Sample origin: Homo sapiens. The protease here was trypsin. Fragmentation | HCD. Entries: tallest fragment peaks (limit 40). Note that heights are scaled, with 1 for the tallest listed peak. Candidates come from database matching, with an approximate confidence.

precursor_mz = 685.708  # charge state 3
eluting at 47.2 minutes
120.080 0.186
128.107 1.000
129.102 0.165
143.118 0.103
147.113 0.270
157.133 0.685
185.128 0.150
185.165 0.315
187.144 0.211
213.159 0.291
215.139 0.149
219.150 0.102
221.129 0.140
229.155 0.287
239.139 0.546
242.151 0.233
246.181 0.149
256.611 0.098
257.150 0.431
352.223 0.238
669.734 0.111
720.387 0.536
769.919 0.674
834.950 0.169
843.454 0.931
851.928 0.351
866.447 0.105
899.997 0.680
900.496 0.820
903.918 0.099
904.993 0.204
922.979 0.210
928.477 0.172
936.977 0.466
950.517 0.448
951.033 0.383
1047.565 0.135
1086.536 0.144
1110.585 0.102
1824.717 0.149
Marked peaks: y(1) 147.11, y(2) 246.18, y(13) 2+ 720.39, y(14) 2+ 769.92, y(15) 2+ 843.45, y(16) 2+ 900.00, y(17) 2+ 950.52, b(2) 257.15, y(1)-H2O 129.10, b(2)-H2O 239.14, b(3)-H2O 352.22, a(1) 128.11, a(2) 229.16, int TL-CO 187.14, int TL 215.14, F immonium 120.08, y(16) 2+ isotope 900.50
Top hit: [Acetyl]-LTLFVNGQPRPLESSQVK - fairly high, 90%
Monoisotopic mass: 2054.1160 Da
Intensity explained: 61%
Source protein: Protein TFG (TFG, Q92734)
Location: 86-103
Order not fixed by the main ion series: N6-Q16